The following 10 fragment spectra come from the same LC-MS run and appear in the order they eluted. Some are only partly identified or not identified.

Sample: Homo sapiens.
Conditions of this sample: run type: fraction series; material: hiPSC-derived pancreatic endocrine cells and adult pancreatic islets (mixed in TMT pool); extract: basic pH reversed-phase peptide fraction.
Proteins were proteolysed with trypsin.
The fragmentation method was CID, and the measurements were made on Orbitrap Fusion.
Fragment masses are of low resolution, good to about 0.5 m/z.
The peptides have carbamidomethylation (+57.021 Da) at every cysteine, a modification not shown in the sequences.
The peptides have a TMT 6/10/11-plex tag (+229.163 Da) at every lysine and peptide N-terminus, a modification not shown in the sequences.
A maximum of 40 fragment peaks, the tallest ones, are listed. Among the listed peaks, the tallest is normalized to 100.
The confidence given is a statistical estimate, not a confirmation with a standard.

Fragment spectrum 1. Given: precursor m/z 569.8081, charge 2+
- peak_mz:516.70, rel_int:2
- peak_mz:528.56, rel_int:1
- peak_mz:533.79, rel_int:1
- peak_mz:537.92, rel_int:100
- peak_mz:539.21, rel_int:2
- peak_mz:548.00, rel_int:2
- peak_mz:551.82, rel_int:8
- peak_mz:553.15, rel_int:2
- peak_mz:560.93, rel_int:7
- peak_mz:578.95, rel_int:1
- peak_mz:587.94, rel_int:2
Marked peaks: p-H2O++ (560.93)
Possible identities:
1) TQM(+15.99)TSAVR: 0.60

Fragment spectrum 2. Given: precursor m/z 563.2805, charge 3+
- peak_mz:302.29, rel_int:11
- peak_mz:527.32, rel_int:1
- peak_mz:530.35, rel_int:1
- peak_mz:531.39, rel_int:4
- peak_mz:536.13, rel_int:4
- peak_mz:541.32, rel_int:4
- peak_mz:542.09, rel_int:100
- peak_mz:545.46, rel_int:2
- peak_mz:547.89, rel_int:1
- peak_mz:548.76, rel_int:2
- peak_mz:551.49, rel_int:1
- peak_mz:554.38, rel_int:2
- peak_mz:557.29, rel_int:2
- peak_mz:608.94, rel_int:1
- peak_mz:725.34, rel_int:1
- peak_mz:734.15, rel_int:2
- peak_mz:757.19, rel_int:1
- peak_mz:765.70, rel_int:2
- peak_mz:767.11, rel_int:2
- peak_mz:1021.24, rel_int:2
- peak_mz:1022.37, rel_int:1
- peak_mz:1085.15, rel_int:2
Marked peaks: y5++ (302.29); a3+ (545.46)
Possible identities:
1) IETSYM(+15.99)DGTNRR: 0.90
Mass error: -0.1 ppm; Order not fixed by the main ion series: I1-D7, G8-R12

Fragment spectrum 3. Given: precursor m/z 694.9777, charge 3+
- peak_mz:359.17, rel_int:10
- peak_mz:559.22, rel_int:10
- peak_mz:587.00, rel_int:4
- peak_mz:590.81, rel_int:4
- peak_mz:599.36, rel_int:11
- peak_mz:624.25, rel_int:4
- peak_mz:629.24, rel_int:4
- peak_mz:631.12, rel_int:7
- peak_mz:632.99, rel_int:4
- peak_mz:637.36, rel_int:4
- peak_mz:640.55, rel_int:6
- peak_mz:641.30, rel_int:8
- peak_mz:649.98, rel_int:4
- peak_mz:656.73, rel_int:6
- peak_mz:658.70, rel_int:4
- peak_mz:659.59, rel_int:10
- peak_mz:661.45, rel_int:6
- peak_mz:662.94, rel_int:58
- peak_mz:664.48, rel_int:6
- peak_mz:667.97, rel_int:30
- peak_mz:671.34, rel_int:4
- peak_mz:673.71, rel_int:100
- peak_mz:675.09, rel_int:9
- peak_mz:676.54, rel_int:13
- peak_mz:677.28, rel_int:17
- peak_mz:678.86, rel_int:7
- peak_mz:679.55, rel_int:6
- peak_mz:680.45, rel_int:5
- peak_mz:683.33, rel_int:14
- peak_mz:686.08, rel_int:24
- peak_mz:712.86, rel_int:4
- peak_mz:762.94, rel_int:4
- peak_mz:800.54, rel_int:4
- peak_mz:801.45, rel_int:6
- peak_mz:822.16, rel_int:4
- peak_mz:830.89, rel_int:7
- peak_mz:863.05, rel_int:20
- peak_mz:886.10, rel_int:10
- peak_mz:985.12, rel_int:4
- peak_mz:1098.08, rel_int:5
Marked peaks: y3+ (359.17); y5+ (559.22); y11++ (599.36); y12++ (656.73); b3+ (624.25); b5+ (886.10); b11++ (762.94); b13++ (863.05)
Possible identities:
1) CSFM(+15.99)DVNSNSHAEPSR: 0.90
Mass error: +0.7 ppm; Order not fixed by the main ion series: C1-F3, V6-H11, A12-E13, P14-R16

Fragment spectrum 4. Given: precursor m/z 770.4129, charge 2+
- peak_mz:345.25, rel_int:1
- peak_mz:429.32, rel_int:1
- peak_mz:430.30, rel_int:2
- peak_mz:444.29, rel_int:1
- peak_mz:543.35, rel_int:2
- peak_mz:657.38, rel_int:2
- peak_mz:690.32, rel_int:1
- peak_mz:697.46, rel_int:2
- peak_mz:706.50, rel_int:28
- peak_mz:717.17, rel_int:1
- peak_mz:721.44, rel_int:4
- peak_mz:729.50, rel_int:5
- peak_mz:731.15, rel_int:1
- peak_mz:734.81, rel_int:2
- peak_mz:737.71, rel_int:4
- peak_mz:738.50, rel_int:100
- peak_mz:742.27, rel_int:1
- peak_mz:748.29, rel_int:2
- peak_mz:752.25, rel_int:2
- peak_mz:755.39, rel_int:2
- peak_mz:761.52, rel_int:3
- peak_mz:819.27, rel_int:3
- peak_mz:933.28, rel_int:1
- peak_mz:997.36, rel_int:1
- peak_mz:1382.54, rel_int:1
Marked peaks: y4+ (721.44); b1+ (345.25); b2+ (444.29); b3+ (543.35); b5+ (819.27); p-H2O++ (761.52)
Possible identities:
1) DVVM(+15.99)EPTM(+15.99)K: 0.90
Mass error: +1.5 ppm; Order not fixed by the main ion series: M4-E5, P6-K9

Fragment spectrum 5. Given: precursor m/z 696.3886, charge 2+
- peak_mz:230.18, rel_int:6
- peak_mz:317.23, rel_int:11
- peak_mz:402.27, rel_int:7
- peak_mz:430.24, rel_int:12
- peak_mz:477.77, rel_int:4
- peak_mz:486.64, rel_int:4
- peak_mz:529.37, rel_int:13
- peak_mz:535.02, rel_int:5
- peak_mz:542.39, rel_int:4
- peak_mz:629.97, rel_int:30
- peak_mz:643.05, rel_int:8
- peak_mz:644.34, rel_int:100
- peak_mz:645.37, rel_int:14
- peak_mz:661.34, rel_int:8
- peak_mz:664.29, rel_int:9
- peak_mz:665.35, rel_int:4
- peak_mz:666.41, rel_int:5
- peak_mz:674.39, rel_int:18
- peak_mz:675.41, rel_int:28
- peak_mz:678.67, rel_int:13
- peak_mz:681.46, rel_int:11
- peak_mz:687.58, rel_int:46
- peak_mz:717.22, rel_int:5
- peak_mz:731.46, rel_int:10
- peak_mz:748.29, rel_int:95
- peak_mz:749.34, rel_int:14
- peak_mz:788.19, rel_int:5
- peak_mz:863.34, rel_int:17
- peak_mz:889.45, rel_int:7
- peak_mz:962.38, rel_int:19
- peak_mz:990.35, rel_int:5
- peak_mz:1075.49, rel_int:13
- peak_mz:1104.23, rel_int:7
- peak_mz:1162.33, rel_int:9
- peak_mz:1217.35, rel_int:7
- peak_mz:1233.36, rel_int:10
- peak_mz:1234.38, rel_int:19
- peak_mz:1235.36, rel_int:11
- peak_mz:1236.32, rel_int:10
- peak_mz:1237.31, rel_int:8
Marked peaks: y6+ (661.34); y7+ (748.29); y8+ (863.34); y9+ (962.38); y10+ (1075.49); b1+ (317.23); b2+ (430.24); b3+ (529.37); b4+ (644.34); b5+ (731.46); b6+ (788.19); b7+ (889.45); b8+ (990.35); p-H2O++ (687.58); b4+ 13C (645.37); y7+ 13C (749.34)
Possible identities:
1) SIVDSGTTNLR: 0.99
Mass error: +0.5 ppm; Order not fixed by the main ion series: N9-R11

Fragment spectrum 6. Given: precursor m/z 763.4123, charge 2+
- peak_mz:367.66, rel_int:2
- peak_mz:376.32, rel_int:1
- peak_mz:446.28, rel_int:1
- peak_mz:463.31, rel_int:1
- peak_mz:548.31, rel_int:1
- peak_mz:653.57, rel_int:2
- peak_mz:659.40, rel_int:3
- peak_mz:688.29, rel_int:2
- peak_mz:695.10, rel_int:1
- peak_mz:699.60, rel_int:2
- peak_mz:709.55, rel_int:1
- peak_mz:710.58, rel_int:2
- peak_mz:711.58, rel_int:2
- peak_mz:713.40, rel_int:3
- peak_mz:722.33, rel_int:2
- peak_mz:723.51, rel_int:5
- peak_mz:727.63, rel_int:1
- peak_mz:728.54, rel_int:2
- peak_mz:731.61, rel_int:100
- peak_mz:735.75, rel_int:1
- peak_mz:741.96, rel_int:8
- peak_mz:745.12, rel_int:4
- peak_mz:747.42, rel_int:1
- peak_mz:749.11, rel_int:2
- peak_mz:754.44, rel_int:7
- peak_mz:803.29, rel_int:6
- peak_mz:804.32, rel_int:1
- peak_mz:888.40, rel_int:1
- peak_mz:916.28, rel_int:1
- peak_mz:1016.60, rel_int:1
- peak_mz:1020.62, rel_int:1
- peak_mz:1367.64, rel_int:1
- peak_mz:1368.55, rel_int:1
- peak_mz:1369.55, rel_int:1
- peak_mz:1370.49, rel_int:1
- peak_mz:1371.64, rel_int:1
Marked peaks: y4+ (723.51); b5+ (803.29); p-H2O++ (754.44); b5+ 13C (804.32)
Possible identities:
1) SELEDIM(+15.99)SK: 0.90
Mass error: -0.7 ppm; Order not fixed by the main ion series: S1-D5, I6-K9

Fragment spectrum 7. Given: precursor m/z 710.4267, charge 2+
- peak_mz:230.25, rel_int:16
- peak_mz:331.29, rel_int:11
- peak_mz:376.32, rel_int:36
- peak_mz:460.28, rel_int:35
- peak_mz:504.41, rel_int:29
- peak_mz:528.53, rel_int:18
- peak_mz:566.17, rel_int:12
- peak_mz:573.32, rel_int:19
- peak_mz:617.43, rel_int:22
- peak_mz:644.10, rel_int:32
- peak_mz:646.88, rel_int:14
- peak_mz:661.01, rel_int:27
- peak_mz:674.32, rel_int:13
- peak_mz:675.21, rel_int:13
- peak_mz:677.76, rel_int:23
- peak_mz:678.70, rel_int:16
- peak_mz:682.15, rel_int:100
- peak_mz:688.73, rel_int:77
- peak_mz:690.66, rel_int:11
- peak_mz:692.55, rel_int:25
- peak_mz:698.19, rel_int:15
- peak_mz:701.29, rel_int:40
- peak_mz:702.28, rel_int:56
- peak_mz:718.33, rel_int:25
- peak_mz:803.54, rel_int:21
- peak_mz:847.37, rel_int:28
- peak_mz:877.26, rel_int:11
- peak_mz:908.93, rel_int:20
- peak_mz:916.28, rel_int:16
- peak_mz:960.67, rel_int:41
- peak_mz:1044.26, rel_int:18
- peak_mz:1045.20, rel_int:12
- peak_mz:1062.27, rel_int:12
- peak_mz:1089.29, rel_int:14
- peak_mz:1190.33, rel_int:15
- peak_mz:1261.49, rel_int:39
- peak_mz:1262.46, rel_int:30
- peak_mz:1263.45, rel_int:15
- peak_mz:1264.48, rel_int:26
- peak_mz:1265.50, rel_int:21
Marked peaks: y1+ (376.32); y2+ (504.41); y3+ (617.43); y4+ (718.33); y5+ (847.37); y6+ (960.67); b1+ (331.29); b2+ (460.28); b3+ (573.32); b5+ (803.54); b6+ (916.28); p-H2O++ (701.29)
Possible identities:
1) TELETLQK: 0.99
Mass error: +0.1 ppm; Order not fixed by the main ion series: none

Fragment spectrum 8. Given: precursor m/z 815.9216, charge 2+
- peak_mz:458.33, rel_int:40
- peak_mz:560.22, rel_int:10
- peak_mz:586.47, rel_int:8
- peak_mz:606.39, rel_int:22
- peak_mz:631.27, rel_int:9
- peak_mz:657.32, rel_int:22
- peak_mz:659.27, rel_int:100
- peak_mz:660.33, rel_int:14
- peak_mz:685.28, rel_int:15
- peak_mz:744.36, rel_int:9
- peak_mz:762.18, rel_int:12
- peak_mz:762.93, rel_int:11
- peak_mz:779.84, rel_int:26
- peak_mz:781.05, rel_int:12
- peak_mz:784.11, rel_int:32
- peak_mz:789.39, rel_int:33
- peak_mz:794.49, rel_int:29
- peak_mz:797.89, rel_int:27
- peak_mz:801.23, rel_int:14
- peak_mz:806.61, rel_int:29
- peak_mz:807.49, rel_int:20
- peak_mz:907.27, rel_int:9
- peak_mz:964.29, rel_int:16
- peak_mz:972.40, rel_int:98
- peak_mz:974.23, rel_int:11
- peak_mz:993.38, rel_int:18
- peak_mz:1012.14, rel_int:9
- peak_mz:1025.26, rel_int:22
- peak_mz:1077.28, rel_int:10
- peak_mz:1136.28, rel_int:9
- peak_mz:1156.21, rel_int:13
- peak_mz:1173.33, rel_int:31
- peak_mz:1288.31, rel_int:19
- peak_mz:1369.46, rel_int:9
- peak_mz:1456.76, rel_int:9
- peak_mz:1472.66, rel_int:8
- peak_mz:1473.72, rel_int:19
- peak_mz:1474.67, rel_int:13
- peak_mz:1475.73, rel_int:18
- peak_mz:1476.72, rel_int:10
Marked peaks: y5+ (659.27); y8+ (974.23); y10+ (1173.33); y11+ (1288.31); b2+ (458.33); b3+ (586.47); b4+ (657.32); b5+ (744.36); b7+ (972.40); b11+ (1456.76); y5+ 13C (660.33)
Possible identities:
1) IDQASLDYSYAR: 0.98
Mass error: +5.2 ppm; Order not fixed by the main ion series: L6-D7, Y8-A11

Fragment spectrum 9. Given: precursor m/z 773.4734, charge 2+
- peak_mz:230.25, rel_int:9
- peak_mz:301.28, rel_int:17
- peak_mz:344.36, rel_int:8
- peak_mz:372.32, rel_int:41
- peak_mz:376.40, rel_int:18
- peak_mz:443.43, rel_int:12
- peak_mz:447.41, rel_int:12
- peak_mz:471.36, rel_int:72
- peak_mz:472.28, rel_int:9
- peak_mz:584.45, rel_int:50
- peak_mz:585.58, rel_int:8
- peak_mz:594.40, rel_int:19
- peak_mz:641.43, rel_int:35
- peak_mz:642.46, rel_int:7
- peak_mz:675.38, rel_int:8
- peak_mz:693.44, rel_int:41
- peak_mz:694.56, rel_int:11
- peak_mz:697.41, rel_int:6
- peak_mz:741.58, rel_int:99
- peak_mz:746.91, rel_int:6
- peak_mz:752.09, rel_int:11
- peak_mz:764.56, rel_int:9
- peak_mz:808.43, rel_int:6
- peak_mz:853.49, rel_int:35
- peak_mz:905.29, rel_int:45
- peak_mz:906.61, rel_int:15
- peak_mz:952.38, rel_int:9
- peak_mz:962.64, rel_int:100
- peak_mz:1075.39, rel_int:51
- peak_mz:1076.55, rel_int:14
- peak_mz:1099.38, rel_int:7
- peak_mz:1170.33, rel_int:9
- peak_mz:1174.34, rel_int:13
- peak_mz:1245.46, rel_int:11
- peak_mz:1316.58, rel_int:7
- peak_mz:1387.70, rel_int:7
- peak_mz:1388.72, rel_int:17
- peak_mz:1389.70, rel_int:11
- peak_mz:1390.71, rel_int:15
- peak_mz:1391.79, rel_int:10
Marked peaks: y1+ (376.40); y2+ (447.41); y3+ (594.40); y4+ (693.44); y5+ (808.43); y6+ (905.29); y7+ (962.64); y8+ (1075.39); y10+ (1245.46); b1+ (301.28); b2+ (372.32); b3+ (471.36); b4+ (584.45); b5+ (641.43); b7+ (853.49); b8+ (952.38); b9+ (1099.38); y4-H2O+ (675.38); a2+ (344.36); a3+ (443.43); p-H2O++ (764.56); b3+ 13C (472.28); b4+ 13C (585.58); b5+ 13C (642.46); y4+ 13C (694.56); y8+ 13C (1076.55)
Possible identities:
1) AAVIGPDVFAK: 0.99
Mass error: -0.6 ppm; Order not fixed by the main ion series: none

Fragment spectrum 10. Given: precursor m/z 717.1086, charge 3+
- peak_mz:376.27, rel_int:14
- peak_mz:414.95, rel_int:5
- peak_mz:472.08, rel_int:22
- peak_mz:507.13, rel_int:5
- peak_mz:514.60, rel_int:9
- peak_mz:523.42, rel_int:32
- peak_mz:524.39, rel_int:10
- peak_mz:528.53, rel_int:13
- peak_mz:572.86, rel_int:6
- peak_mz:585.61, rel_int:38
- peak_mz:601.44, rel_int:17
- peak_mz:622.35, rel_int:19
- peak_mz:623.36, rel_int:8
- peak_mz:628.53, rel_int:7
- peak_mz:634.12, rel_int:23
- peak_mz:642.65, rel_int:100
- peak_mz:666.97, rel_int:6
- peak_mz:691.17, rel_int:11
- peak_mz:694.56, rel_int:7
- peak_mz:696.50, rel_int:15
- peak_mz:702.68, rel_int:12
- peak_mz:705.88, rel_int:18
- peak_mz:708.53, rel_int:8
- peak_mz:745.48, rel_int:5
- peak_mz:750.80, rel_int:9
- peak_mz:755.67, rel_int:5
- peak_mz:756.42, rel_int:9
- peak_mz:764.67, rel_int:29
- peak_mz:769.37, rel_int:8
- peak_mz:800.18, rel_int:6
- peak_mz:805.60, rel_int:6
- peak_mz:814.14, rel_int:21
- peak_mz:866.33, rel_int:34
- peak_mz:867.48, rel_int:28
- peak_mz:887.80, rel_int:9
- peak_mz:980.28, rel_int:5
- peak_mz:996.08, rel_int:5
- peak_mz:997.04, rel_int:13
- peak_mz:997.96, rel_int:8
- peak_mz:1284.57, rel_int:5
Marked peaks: y1+ (376.27); y2+ (523.42); y3+ (622.35); y4+ (769.37); y5+ (866.33); b3++ (414.95); b4++ (472.08); b5++ (528.53); b6++ (585.61); b7++ (642.65); b8++ (691.17); b9++ (764.67); b10++ (814.14); b11++ (887.80); y2+ 13C (524.39); y3+ 13C (623.36)
Possible identities:
1) KQININNPFVFK: 0.99
Mass error: +0.6 ppm; Order not fixed by the main ion series: K1-I3